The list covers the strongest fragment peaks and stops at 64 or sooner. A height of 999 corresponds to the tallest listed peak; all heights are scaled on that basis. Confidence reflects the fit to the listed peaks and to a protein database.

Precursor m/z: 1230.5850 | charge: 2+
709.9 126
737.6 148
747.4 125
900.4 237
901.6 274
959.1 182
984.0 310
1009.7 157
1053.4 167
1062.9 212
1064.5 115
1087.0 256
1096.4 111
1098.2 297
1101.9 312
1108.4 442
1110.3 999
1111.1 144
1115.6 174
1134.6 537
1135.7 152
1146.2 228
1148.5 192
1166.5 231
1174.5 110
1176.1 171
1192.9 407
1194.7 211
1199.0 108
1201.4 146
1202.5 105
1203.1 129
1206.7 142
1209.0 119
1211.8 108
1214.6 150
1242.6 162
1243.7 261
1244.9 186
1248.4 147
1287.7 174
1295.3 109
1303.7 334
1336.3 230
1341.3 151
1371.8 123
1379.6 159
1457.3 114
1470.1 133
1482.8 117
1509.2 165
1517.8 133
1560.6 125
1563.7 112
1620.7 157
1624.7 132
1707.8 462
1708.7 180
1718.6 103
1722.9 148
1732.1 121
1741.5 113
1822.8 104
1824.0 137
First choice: GALPEWVSEEDLAYYVSEFQK
Estimated confidence: 99%
Calculated monoisotopic mass: 2459.1533 Da | Matched intensity: 28% | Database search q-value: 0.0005 | From protein: soluble epoxide hydrolase (KP509_38G057200, A0A8T2Q575) | Taxon: Ceratopteris richardii | Precursor neutral mass: 2459.155 Da
Annotated peaks:
737.6	y6 or y12-H2O^2+
900.4	y7
1110.3	y18^2+
1134.6	y9
1135.7	y9 13C
1166.5	y19^2+
1379.6	b13-H2O
1560.6	b14
1620.7	y13
1707.8	y14
1708.7	y14 13C
1822.8	b16

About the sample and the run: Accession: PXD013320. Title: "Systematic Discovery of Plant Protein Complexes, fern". The sample analysed here came from Ceratopteris richardii. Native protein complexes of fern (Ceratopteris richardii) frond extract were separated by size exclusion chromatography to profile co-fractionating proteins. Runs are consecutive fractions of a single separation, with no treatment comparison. The sample: run type: fraction series; material: frond extract; extract: native extract, size exclusion chromatography. Proteins were cut into peptides with trypsin. Measurements were performed with Orbitrap Fusion as the instrument. Fragment masses are of low resolution, good to about 0.5 m/z.